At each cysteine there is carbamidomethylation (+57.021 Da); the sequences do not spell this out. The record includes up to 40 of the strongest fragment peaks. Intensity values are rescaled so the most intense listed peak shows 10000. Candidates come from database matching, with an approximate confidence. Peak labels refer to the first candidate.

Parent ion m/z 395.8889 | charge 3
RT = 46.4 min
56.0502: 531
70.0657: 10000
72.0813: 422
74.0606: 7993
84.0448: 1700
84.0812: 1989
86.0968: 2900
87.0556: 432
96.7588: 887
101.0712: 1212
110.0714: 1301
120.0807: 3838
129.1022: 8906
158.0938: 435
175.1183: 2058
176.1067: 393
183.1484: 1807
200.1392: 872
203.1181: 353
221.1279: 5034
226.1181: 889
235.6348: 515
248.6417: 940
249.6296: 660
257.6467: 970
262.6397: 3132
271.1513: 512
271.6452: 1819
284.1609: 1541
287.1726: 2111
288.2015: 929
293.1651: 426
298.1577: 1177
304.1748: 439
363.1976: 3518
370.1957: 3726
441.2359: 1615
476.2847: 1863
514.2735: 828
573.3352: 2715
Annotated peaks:
ion	m/z
Imm-P	70.07
Imm-T	74.06
Imm-L/I	86.10
Imm-H	110.07
Imm-F	120.08
y1-NH3+	158.09
y1+	175.12
b4-H2O++	262.64
b4++	271.65
y5++	287.17
b5-H2O++	298.16
b2+	304.17
y3+	363.20
b3+	441.24
y4+	476.28
y5+	573.34
Assignment: FRHTAPLSTR [0.99]
Modifications: none
Molecular formula: C52H84N18O14
Intensity explained: 56%
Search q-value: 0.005
Precursor neutral mass: 1184.645 Da
Stretches of unproven order: F1-R2, S8-T9

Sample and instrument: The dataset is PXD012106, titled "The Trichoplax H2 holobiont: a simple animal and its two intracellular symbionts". Species of origin: Trichoplax sp. H2. Sample conditions: material: whole animals. Proteins were digested with trypsin. The mass spectrometer used was Q Exactive, with HCD as the fragmentation method.